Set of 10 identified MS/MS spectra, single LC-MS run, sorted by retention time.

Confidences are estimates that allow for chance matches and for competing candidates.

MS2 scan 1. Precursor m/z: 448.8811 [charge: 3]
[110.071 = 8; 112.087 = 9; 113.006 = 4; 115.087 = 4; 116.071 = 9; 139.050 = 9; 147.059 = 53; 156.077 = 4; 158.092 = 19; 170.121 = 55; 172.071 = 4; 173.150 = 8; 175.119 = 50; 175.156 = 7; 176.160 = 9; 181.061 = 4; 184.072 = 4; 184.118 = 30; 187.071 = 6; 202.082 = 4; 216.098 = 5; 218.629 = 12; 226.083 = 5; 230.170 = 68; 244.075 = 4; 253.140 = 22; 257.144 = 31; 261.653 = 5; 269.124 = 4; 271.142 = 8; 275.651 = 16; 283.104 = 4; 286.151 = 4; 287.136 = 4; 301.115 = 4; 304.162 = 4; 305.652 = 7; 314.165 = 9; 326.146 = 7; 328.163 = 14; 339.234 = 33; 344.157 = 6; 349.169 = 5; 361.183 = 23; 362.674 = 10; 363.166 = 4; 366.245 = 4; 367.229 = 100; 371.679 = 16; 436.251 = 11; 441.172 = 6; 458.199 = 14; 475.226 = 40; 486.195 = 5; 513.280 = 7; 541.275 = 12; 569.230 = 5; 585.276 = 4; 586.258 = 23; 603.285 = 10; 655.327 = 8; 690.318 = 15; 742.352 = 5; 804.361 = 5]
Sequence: [+229.1629]-HC[+71.0371]NSQNGER (probable, 90%)
Annotation:
367.229	b1
230.170	cleaved tag
175.119	y1
475.226	y4
339.234	a1
184.118	b1^2
586.258	y5-NH3
361.183	y3
158.092	y1-NH3
371.679	b4^2
690.318	y6
458.199	y4-NH3
328.163	b3^2
541.275	b2
603.285	y5
362.674	b4-H2O^2
112.087	imm(R-NH3)
271.142	b2^2
110.071	imm(H)
513.280	a2
344.157	y3-NH3
187.071	GE internal
804.361	y7
742.352	b4
216.098	SQ internal
363.166	b4-NH3^2
585.276	y5-H2O
172.071	NG internal
304.162	y2
301.115	NGE internal
287.136	y2-NH3
184.072	NS-H2O internal
202.082	NS internal
283.104	NGE-H2O internal
286.151	y2-H2O

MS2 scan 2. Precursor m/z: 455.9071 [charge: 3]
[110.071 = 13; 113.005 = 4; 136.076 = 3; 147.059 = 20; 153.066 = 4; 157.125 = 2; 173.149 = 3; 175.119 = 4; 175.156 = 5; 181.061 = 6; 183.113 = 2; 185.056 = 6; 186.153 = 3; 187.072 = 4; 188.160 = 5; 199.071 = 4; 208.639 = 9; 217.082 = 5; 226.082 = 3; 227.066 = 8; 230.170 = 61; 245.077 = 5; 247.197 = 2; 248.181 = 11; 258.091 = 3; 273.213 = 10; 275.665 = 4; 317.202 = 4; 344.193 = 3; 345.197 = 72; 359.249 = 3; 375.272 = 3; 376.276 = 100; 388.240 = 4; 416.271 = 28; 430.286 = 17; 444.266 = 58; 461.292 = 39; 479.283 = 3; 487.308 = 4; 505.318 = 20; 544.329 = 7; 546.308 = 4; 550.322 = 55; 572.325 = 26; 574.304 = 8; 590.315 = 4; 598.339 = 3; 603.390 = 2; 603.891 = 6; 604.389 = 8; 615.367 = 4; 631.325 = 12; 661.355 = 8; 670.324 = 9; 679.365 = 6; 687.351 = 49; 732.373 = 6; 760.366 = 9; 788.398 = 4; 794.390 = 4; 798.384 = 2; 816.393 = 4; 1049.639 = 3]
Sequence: [+229.1629]-DVQDEC[+71.0371]K[+229.1629] (probable, 90%)
Annotation:
376.276	y1
345.197	b1
230.170	cleaved tag
444.266	b2
550.322	y2
687.351	b4
416.271	a2
572.325	b3
670.324	b4-NH3
227.066	DE-H2O internal
661.355	y3-H2O
544.329	a3
679.365	y3
217.082	DE-CO internal
245.077	DE internal
317.202	a1
816.393	b5
794.390	y4
788.398	a5
275.665	y2^2
359.249	y1-NH3
798.384	b5-H2O

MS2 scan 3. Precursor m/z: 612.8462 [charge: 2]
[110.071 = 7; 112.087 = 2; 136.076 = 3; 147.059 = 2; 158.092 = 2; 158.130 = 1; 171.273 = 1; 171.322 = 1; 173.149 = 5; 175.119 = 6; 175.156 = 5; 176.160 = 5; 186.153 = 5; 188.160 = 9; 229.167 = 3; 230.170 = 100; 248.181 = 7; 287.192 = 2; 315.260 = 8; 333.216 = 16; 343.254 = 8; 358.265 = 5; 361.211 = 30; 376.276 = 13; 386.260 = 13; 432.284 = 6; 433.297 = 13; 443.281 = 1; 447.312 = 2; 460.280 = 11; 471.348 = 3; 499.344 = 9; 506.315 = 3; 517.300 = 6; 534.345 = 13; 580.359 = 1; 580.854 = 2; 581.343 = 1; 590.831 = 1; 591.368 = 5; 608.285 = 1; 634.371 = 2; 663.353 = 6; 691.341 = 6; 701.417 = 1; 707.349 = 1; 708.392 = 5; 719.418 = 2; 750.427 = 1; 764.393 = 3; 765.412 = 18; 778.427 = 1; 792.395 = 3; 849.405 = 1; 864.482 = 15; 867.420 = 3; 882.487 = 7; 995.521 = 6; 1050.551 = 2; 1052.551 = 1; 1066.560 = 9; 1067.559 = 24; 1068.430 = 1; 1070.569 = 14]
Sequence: [+229.1629]-MVGC[+71.0371]TGK[+229.1629] (probable, 90%)
Annotation:
230.170	cleaved tag
361.211	b1
765.412	y5
333.216	a1
864.482	y6
376.276	y1
433.297	y2
534.345	y3
460.280	b2
517.300	b3
691.341	b4
432.284	a2
663.353	a4
358.265	y1-H2O
708.392	y4
792.395	b5

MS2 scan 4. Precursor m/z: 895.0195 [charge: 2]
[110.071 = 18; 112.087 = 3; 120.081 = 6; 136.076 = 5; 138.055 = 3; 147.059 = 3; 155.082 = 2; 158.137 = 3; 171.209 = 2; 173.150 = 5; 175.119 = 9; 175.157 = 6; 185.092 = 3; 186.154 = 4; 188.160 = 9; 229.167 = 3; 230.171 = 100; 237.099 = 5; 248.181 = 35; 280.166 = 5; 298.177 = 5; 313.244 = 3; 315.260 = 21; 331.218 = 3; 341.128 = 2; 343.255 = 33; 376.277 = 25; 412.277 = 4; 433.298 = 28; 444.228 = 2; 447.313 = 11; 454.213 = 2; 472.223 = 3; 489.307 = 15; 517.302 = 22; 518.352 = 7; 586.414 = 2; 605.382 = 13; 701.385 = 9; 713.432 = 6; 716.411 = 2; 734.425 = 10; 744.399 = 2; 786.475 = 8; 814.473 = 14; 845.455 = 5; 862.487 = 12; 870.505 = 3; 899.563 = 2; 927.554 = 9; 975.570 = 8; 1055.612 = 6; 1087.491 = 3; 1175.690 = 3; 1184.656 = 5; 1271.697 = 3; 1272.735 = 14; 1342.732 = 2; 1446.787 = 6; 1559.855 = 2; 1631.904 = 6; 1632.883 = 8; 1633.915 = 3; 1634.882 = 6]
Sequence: [+229.1629]-LC[+71.0371]PSLIQESAAK[+229.1629] (probable, 90%)
Annotation:
230.171	cleaved tag
343.255	b1
376.277	y1
517.302	b2
315.260	a1
489.307	a2
1272.735	y10
814.473	b5
605.382	y4
862.487	y6
447.313	y2
734.425	y5
701.385	b4
927.554	b6
975.570	y7
786.475	a5
518.352	y3
1446.787	y11
1055.612	b7
298.177	PSL internal
845.455	y6-NH3
280.166	PSL-H2O internal
1184.656	b8
1175.690	y9
1271.697	b9
472.223	C[+71.0371]PSL internal
185.092	PS internal
899.563	a6
1342.732	b10
716.411	y5-H2O

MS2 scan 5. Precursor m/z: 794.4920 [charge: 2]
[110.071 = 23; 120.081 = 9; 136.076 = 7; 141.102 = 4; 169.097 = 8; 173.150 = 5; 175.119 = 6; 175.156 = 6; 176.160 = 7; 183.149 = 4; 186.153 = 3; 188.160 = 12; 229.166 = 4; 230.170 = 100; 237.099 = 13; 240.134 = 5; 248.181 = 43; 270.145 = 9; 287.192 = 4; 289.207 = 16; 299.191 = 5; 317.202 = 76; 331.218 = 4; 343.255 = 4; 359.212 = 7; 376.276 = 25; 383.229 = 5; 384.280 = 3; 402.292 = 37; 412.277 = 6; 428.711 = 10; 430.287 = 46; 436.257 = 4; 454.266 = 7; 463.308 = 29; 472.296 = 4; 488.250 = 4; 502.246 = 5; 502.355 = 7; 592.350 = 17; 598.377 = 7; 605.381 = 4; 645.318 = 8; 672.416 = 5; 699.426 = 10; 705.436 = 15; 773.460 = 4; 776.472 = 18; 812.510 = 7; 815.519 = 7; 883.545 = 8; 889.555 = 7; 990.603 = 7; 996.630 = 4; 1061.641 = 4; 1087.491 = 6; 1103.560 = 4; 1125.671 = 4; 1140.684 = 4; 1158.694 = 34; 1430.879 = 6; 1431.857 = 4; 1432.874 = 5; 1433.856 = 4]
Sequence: (tmt)-SIPATLALESK(tmt) (confident, 99%)
Modifications: a TMT 6/10/11-plex tag on the N-terminus and a TMT 6/10/11-plex tag on K11
Formula: C66[13C]8H128N14[15N]2O21
Bonds covered: 10 of 10
Order not shown by the fragments: none
Annotation:
230.170	cleaved tag
317.202	b1
430.287	b2
402.292	a2
1158.694	y9
463.308	y2
376.276	y1
776.472	y5
592.350	y3
289.207	a1
705.436	y4
699.426	b5
270.145	PAT internal
169.097	PA internal
883.545	b7
889.555	y6
812.510	b6
454.266	PATLA internal
598.377	b4
990.603	y7
412.277	b2-H2O
383.229	IPAT internal
996.630	b8
141.102	PA-CO internal
1140.684	y9-H2O
1125.671	b9
1061.641	y8

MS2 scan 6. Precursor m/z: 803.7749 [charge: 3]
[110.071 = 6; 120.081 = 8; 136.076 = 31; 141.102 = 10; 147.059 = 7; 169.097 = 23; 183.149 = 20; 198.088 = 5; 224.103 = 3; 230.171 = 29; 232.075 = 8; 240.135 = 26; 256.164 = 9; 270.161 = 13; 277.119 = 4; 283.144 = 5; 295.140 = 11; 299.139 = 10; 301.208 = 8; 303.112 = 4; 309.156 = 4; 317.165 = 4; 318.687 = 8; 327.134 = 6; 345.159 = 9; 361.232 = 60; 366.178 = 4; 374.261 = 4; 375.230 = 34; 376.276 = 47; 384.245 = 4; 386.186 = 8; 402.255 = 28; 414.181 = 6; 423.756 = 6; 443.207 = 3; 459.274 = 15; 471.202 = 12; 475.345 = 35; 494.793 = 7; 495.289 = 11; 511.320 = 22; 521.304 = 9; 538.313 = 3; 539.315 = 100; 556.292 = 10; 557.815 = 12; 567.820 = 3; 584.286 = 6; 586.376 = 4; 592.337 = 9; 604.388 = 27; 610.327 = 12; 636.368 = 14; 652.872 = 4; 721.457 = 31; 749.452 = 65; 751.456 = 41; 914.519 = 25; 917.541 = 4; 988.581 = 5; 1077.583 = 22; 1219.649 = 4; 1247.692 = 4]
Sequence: [+229.1629]-ATHPIPAAC[+71.0371]GIYYFEVK[+229.1629] (probable, 90%)
Annotation:
539.315	b3
749.452	b5
376.276	y1
751.456	y4
475.345	y2
375.230	b5^2
136.076	imm(Y)
721.457	a5
230.171	cleaved tag
402.255	b2
604.388	y3
240.135	PAA internal
914.519	y5
169.097	PA internal
511.320	a3
1077.583	y6
459.274	b7^2
636.368	b4
270.161	b3^2
610.327	b10^2
471.202	PAAC[+71.0371]G internal
141.102	PA-CO internal
299.139	YY-CO internal
345.159	C[+71.0371]GI internal
521.304	b3-H2O
301.208	b1
232.075	C[+71.0371]G internal
318.687	b4^2
120.081	imm(F)
494.793	b8^2
110.071	imm(H)
584.286	PAAC[+71.0371]GI internal
327.134	YY internal
414.181	PAAC[+71.0371] internal
423.756	b6^2
988.581	b8
277.119	FE internal
586.376	y3-H2O
303.112	AC[+71.0371]G internal
917.541	b7
1247.692	y8
384.245	b2-H2O
374.261	a2
1219.649	b10

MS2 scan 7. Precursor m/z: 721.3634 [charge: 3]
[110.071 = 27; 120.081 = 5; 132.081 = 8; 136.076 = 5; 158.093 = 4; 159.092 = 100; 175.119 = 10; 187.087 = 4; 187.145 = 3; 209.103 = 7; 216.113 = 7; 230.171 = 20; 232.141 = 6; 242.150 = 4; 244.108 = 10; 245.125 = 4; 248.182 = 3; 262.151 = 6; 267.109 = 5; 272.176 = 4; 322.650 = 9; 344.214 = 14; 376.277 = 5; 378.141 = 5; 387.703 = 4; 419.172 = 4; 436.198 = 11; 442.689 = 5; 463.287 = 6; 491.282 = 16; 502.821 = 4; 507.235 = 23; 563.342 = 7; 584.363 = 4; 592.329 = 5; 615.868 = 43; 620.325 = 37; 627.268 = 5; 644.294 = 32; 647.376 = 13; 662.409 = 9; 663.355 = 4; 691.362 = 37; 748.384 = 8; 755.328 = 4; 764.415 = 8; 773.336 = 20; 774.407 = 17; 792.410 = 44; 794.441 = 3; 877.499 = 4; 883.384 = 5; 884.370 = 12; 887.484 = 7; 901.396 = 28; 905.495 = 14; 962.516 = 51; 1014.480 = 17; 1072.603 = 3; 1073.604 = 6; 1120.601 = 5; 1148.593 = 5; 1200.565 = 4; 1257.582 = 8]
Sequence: [+229.1629]-NFEATLGWLQEHAC[+71.0371]SR (probable, 90%)
Annotation:
159.092	imm(W)
962.516	b7
792.410	b5
691.362	b4
620.325	b3
644.294	y5
901.396	y7
110.071	imm(H)
507.235	y4
773.336	y6
230.171	cleaved tag
1014.480	y8
491.282	b2
344.214	b1
905.495	b6
884.370	y7-NH3
436.198	y3
175.119	y1
244.108	GW internal
322.650	y5^2
1257.582	y10
764.415	a5
209.103	HA internal
216.113	GW-CO internal
887.484	b6-H2O
463.287	a2
262.151	y2
627.268	y5-NH3
442.689	y7-NH3^2
120.081	imm(F)
592.329	a3
1148.593	b8
883.384	y7-H2O
1120.601	a8
267.109	EH internal
242.150	LQ internal
158.093	y1-NH3
419.172	y3-NH3
877.499	a6
245.125	y2-NH3
1200.565	y9
755.328	y6-H2O

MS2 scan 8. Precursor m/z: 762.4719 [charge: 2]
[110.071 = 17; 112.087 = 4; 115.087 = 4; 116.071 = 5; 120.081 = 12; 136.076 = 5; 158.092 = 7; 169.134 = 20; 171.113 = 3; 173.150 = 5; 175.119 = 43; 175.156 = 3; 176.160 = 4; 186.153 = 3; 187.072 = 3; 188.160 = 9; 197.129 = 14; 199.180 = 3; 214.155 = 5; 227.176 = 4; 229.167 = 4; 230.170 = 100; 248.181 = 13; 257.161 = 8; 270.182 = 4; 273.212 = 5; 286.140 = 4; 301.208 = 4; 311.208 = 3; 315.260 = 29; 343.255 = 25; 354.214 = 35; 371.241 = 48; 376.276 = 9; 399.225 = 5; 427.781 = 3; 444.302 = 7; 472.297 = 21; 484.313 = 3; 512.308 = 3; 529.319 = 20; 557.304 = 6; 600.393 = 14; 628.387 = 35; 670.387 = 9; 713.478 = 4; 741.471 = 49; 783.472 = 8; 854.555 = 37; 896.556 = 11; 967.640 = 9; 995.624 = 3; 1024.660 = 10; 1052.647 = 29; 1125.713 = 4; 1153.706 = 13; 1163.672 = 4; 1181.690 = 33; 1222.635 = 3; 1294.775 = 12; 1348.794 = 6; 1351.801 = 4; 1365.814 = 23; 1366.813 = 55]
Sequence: (tmt)-IEGVLLLGEPVR (confident, 99%)
Modifications: a TMT 6/10/11-plex tag on the N-terminus
Formula: C67[13C]4H123N16[15N]O19
Bonds covered: 10 of 11
Order not shown by the fragments: P10-V11
Annotation:
230.170	cleaved tag
741.471	b5
371.241	y3
175.119	y1
854.555	b6
354.214	y3-NH3
628.387	b4
1181.690	y11
1052.647	y10
315.260	a1
343.255	b1
472.297	b2
529.319	b3
169.134	PV-CO internal
197.129	PV internal
600.393	a4
1153.706	b9
896.556	y8
1024.660	b8
967.640	b7
670.387	y6
783.472	y7
257.161	y2-NH3
158.092	y1-NH3
444.302	a2
557.304	y5
399.225	EGVL internal
713.478	a5
1163.672	y11-H2O
1125.713	a9
227.176	LL internal
112.087	imm(R-NH3)
270.182	GVL internal
286.140	EGV internal
995.624	y9
187.072	EG internal
171.113	LG internal
199.180	LL-CO internal

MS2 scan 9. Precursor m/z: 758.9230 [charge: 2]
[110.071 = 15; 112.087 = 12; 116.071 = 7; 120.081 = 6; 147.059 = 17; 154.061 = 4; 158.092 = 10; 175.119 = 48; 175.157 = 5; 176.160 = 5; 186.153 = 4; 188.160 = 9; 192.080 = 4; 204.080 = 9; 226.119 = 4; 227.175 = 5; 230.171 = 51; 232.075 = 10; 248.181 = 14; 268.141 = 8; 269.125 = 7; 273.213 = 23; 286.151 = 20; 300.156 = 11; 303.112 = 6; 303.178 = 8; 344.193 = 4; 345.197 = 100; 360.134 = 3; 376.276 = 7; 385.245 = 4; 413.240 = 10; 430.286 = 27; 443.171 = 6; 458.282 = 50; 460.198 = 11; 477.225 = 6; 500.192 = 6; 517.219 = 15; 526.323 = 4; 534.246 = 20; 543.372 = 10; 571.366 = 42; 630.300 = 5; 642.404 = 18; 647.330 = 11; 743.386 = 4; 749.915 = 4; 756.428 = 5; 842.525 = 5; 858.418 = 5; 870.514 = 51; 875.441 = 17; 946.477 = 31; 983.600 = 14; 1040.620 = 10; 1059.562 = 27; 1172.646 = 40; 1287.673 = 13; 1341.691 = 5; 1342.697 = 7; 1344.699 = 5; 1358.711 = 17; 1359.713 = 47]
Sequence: [+229.1629]-DLLADLIGC[+71.0371]QR (probable, 90%)
Annotation:
345.197	b1
870.514	b6
230.171	cleaved tag
458.282	b2
175.119	y1
571.366	b3
1172.646	y10
946.477	y8
430.286	a2
1059.562	y9
286.151	y2-NH3
534.246	y4
642.404	b4
875.441	y7
517.219	y4-NH3
983.600	b7
112.087	imm(R-NH3)
647.330	y5
300.156	LAD internal
460.198	y3-NH3
1040.620	b8
413.240	LLAD internal
158.092	y1-NH3
232.075	GC[+71.0371] internal
543.372	a3
204.080	GC[+71.0371]-CO internal
303.178	y2
477.225	y3
303.112	C[+71.0371]Q internal
858.418	y7-NH3
630.300	y5-NH3
842.525	a6
227.175	LL internal
743.386	y6-NH3
749.915	parent-H2O^2
360.134	GC[+71.0371]Q internal

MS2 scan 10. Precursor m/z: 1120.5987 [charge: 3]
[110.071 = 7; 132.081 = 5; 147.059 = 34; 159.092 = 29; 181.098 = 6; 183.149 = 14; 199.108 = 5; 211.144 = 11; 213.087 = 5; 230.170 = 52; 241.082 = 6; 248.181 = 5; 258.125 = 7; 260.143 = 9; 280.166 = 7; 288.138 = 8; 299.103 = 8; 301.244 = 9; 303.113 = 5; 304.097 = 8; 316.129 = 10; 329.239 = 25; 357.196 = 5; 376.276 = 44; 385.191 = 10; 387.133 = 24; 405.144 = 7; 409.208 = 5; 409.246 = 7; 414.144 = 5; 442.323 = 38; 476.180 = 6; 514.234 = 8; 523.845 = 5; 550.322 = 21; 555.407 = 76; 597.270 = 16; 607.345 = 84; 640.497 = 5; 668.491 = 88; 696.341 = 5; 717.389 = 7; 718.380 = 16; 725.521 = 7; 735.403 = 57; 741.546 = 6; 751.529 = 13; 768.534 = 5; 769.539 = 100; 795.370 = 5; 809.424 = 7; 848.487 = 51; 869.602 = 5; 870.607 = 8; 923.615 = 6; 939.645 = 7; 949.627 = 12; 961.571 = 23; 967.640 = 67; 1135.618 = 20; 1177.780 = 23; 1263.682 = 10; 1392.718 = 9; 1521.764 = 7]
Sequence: [+229.1629]-VILITPTPLC[+71.0371]ETAWEEQC[+71.0371]IIQGC[+71.0371]K[+229.1629] (probable, 90%)
Annotation:
769.539	b5
668.491	b4
607.345	y3
555.407	b3
967.640	b7
735.403	y4
230.170	cleaved tag
848.487	y5
376.276	y1
442.323	b2
159.092	imm(W)
329.239	b1
387.133	C[+71.0371]ET-H2O internal
961.571	y6
1177.780	b9
550.322	y2
1135.618	y7
718.380	y4-NH3
183.149	PL-CO internal
751.529	b5-H2O
949.627	b7-H2O
211.144	PL internal
1263.682	y8
385.191	PLC[+71.0371] internal
316.129	WE internal
301.244	a1
260.143	LC[+71.0371]-CO internal
1392.718	y9
288.138	LC[+71.0371] internal
514.234	PLC[+71.0371]E internal
304.097	C[+71.0371]E internal
405.144	C[+71.0371]ET internal
717.389	y4-H2O
1521.764	y10
409.246	PTPL internal
939.645	a7
258.125	AW internal
181.098	TP-H2O internal
741.546	a5
476.180	C[+71.0371]ETA internal
303.113	QC[+71.0371] internal
640.497	a4
199.108	TP internal

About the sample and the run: Derived from Homo sapiens. The study asks how homozygous knockout of HBB in the human erythroid progenitor cell line HUDEP2 leads to up-regulation of HBG1/2 (fetal globin). Wild-type and HBB-knockout cells (three biological replicates each) were compared by ATAC-seq, RNA-seq, TMT-labelled proteomics and TiO2-enriched phosphoproteomics. Sample details: strain: HUDEP2; material: cells; mixed conditions: wild type and HBB knockout. Proteins were proteolysed with trypsin. MS instrument: LTQ Orbitrap | fragmentation: HCD.